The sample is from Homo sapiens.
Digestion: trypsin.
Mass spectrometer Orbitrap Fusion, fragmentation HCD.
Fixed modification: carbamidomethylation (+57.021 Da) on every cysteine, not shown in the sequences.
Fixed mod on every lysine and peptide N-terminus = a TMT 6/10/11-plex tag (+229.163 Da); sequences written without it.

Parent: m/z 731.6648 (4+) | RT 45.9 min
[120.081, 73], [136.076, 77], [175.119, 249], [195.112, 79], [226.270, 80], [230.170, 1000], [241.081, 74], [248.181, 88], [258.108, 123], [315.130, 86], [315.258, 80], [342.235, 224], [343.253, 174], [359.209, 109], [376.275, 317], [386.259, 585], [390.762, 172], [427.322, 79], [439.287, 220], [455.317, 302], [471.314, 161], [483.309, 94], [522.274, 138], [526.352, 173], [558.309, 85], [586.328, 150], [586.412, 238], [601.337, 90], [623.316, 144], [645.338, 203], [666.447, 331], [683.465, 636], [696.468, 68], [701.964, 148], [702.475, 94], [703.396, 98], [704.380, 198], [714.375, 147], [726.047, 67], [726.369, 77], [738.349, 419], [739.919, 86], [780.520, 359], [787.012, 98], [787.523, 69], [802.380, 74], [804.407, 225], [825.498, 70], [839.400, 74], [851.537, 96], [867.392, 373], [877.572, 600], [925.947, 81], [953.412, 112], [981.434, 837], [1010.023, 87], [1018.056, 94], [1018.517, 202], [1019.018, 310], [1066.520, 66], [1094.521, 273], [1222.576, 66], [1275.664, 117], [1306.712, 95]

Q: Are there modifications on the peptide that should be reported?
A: No modifications to list.

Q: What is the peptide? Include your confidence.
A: EYTDENIQEGLAPKPPPPIK
Match confidence: firm

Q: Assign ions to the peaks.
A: Y immonium at 136.08, internal-PP at 195.11, tag ion at 230.17, internal-QE at 258.11, internal-QEG at 315.13, y4^2 at 342.24, b1 at 359.21, y1 at 376.28, y5^2 at 390.76, internal-PK-CO at 427.32, y6^2 at 439.29, internal-PK at 455.32, b2 at 522.27, internal-APK at 526.35, y3 at 586.41, b3 at 623.32, y8^2 at 666.45, y4 at 683.47, y9^2 at 701.96, b4 at 738.35, y5 at 780.52, y11^2 at 787.01, a5 at 839.40, y12^2 at 851.54, b5 at 867.39, y6 at 877.57, b6 at 981.43, a7 at 1066.52, b7 at 1094.52, b8 at 1222.58

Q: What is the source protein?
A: Mediator of RNA polymerase II transcription subunit 7 (MED7, O43513), residues 20 to 39.

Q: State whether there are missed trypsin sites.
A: No missed sites.

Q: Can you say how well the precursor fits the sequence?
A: Using the theoretical m/z of 731.6651, one obtains an error of -0.3 ppm.